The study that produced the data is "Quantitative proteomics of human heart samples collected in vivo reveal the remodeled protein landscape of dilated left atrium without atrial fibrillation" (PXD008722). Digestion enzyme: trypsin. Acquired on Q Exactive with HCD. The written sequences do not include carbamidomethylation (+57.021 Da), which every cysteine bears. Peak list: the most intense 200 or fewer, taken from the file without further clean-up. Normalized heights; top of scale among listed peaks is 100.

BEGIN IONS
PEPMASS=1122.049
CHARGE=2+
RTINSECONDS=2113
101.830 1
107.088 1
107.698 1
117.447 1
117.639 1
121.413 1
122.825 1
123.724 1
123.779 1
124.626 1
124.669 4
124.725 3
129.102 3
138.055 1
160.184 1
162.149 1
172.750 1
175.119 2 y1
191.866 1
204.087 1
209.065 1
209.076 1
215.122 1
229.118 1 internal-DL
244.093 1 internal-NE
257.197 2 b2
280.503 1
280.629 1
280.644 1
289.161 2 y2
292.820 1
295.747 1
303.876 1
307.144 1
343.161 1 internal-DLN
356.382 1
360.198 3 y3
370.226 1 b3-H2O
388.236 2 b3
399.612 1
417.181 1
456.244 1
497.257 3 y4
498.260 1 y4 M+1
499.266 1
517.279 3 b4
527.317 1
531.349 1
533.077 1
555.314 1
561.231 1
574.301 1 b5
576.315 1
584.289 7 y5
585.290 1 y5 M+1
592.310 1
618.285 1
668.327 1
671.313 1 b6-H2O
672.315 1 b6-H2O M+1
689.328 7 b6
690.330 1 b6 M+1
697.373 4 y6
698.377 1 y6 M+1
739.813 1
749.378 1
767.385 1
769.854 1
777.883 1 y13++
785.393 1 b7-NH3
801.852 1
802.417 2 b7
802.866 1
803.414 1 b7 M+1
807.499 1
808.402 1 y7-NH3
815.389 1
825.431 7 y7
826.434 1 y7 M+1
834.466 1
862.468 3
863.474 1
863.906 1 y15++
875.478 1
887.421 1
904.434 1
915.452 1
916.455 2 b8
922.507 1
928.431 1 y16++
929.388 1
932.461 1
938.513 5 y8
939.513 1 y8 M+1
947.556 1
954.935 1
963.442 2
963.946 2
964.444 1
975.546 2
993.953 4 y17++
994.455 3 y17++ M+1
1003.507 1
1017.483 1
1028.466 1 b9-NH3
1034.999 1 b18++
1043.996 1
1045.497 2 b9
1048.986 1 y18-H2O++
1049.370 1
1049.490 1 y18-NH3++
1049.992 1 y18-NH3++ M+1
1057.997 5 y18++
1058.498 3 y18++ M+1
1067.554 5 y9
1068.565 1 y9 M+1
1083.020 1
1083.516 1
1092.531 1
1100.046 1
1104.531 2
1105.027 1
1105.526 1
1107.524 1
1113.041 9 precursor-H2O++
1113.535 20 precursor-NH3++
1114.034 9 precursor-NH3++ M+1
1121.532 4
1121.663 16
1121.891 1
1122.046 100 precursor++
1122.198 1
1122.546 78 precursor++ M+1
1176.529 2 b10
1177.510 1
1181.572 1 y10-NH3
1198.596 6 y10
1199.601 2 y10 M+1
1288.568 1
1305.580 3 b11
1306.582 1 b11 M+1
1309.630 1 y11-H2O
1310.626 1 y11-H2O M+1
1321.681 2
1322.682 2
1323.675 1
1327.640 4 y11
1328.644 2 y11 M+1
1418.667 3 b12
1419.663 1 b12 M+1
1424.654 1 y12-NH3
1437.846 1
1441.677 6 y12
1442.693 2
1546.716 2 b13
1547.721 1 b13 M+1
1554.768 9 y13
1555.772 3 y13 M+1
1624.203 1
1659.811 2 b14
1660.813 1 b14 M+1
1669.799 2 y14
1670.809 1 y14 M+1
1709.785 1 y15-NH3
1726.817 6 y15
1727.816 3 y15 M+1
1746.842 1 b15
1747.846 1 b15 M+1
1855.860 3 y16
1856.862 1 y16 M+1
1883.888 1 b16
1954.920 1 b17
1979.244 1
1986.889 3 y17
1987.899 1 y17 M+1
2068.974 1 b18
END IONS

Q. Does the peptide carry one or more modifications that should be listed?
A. Nope.

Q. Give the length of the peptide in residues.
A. Residue count: 19.

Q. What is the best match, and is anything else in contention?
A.
  KKMEGDLNEMEIQLSHANR [99%]

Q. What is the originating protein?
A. Myosin-6 (MYH6, P13533), residues 1618 to 1636; it is shared, with other genes numbering 1.

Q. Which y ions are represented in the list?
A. y1, y2, y3, y4, y5, y6, y7, y8, y9, y10, y11, y12, y13, y14, y15, y16, y17 and y18.

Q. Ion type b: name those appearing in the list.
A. b2, b3, b4, b5, b6, b7, b8, b9, b10, b11, b12, b13, b14, b15, b16, b17 and b18.

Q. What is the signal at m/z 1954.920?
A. The ion b17 gives the peak at m/z 1954.920; it corresponds to the first 17 residues (KKMEGDLNEMEIQLSHA), charge 1+.